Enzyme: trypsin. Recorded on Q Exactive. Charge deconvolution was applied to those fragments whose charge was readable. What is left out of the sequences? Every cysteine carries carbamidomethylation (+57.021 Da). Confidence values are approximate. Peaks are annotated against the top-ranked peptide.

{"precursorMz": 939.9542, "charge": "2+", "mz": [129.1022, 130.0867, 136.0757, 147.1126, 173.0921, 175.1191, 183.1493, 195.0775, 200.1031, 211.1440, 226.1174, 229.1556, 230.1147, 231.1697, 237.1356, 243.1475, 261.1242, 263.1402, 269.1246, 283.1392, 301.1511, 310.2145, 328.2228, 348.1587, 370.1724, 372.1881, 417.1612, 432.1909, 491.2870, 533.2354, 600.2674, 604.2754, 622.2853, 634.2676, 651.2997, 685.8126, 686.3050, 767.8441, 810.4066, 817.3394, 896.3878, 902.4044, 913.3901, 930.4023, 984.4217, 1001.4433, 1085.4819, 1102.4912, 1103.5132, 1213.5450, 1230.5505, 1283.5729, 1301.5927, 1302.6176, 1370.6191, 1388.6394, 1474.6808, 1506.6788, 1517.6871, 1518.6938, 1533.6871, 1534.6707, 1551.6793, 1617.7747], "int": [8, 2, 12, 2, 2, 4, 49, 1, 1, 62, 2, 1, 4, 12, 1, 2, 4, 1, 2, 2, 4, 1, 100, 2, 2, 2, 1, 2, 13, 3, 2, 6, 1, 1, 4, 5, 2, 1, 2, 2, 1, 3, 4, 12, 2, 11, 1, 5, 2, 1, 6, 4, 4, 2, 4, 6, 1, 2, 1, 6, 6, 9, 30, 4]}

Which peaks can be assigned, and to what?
[(328.2228, "y3+"), (211.1440, "int. PL"), (183.1493, "int. PL-CO"), (1551.6793, "b14+"), (491.2870, "y4+"), (930.4023, "b8+"), (231.1697, "y2+"), (136.0757, "immonium Y"), (1001.4433, "b9+"), (1534.6707, "b14-NH3+"), (1230.5505, "b11+"), (1388.6394, "b13+"), (1533.6871, "b14-H2O+"), (685.8126, "b13-H2O++"), (1102.4912, "b10+"), (1283.5729, "b12-H2O+"), (913.3901, "b8-NH3+"), (1301.5927, "b12+"), (261.1242, "int. YP"), (230.1147, "int. TQ"), (1370.6191, "b13-H2O+"), (651.2997, "b12++"), (301.1511, "int. ATQ"), (372.1881, "int. ATQA"), (600.2674, "b5+"), (817.3394, "b7+"), (173.0921, "int. AT"), (686.3050, "b13-NH3++"), (226.1174, "b2-NH3+"), (984.4217, "b9-NH3+"), (243.1475, "b2+"), (283.1392, "int. ATQ-H2O"), (200.1031, "int. QA"), (767.8441, "b14-NH3++"), (1213.5450, "b11-NH3+"), (310.2145, "y3-H2O+"), (1085.4819, "b10-NH3+")]

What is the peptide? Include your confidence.
#1 NKDNQCGIATQASYPLV, 99%

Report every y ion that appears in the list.
y2, y3 and y4.

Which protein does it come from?
Cathepsin L (NEMVEDRAFT_v1g180651, A7RPY5), residues 309 to 325.

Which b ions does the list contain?
b2, b5, b7, b8, b9, b10, b11, b12, b13 and b14.

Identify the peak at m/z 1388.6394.
Assignment for m/z 1388.6394: b13+, i.e. the first 13 residues (NKDNQCGIATQAS), charge 1+.